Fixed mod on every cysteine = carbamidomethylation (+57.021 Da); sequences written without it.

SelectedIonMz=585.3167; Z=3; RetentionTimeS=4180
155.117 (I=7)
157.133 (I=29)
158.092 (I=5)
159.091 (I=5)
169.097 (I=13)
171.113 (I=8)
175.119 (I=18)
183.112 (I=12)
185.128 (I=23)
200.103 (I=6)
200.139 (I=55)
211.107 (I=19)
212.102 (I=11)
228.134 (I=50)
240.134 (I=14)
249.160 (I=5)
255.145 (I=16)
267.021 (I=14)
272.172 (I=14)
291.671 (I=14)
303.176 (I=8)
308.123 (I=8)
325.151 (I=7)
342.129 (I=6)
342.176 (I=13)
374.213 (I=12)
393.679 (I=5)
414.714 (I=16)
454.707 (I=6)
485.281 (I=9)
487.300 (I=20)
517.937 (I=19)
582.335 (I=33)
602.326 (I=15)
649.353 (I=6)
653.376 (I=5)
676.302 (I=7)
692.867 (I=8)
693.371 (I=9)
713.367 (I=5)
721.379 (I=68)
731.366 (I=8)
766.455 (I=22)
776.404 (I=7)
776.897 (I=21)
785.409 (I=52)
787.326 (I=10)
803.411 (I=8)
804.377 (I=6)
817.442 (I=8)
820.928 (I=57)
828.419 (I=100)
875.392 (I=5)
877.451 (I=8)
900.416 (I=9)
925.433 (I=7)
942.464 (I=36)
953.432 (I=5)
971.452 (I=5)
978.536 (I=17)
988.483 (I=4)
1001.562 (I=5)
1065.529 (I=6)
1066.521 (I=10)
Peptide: IAQGSYRPDLAPNVPR, 0.99
Mods: none
Theoretical neutral mass: 1752.9271 Da
Precursor error: +0.7 ppm
Matched intensity: 46%
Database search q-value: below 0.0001
Source protein: Glycosyl transferase, group 2 family protein (SPO1444, Q5LTH0)
Residues whose order the peaks leave open: Y6-R7, P8-D9, N13-V14
Peak identities:
mz,ion
157.13,a2
158.09,y1-NH3
169.10,internal AP
175.12,y1
185.13,b2
200.10,internal AQ
212.10,internal PN
255.15,y2-NH3
272.17,y2
291.67,y5 2+
308.12,internal GSY
485.28,y4
582.34,y5
649.35,y11 2+
653.38,y6
692.87,y12 2+
693.37,y12 2+ isotope
721.38,y13 2+
766.46,y7
776.40,b7
776.90,y14-NH3 2+
785.41,y14 2+
820.93,y15 2+
971.45,b9-NH3
978.54,y9
988.48,b9
Another precursor seems to contribute: NLNPEDIAGAR [z=2] - b2 228.13, y3 303.18, b3 342.18, y4 374.21, y5 487.30, y6 602.33, y7 731.37, y8 828.42, y9 942.46

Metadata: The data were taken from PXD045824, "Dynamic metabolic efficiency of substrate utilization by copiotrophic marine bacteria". Species in the dataset: Alteromonas macleodii and Ruegeria pomeroyi DSS-3. Experimental condition: strain: DSS-3; material: cells; medium: acetate. The protease used was trypsin. These spectra were measured on Orbitrap Fusion.